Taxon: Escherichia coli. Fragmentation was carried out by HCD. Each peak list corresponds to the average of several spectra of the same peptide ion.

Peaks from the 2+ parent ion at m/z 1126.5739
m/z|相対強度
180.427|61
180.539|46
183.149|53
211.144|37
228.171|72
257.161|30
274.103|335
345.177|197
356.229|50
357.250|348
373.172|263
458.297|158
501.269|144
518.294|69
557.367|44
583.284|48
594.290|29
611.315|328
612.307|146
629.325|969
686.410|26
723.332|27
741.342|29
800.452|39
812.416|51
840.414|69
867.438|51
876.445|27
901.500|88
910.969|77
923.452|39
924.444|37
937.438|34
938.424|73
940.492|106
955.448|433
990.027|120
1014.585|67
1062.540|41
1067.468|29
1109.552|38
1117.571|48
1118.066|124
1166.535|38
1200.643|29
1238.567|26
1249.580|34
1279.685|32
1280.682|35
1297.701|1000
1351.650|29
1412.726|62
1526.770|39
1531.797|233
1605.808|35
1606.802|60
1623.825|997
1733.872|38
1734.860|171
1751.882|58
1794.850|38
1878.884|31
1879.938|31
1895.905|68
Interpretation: TGDVKQPNDPGEITNEVTPIK
Assignment confidence: 99%
Competing matches: n/a
Mods: none
Bond coverage: 15 of 20
Protein match: Quinoprotein glucose dehydrogenase (gcd, P15877)
Location: 202-222
Order not shown by the fragments: T1-D3, G11-E12, P19-K21
Explained peaks:
1297.701 → y12+
1623.825 → y15+
629.325 → b6+
955.448 → b9+
357.250 → y3+
274.103 → b3+
611.315 → b6-H2O+
373.172 → b4+
345.177 → a4+
1734.860 → y16-NH3+
458.297 → y4+
612.307 → int. PGEITN
501.269 → b5+
1118.066 → precursor-NH3++
990.027 → y18++
940.492 → y17++
901.500 → y8+
938.424 → b9-NH3+
228.171 → int. VK
840.414 → b8+
1895.905 → b18+
1014.585 → y9+
1412.726 → y13+
1606.802 → y15-NH3+
1751.882 → y16+
183.149 → int. PI-CO
812.416 → y15++
867.438 → y16-H2O++
356.229 → int. VKQ
1117.571 → precursor-H2O++
557.367 → y5+
800.452 → y7+
1526.770 → y14+
1794.850 → b17+
1733.872 → y16-H2O+
211.144 → int. PI
1280.682 → y12-NH3+
1605.808 → y15-H2O+
937.438 → b9-H2O+
1279.685 → y12-H2O+
1878.884 → b18-NH3+
257.161 → int. KQ
1351.650 → b13+
1200.643 → y11+
876.445 → y16++
1238.567 → b12+
686.410 → y6+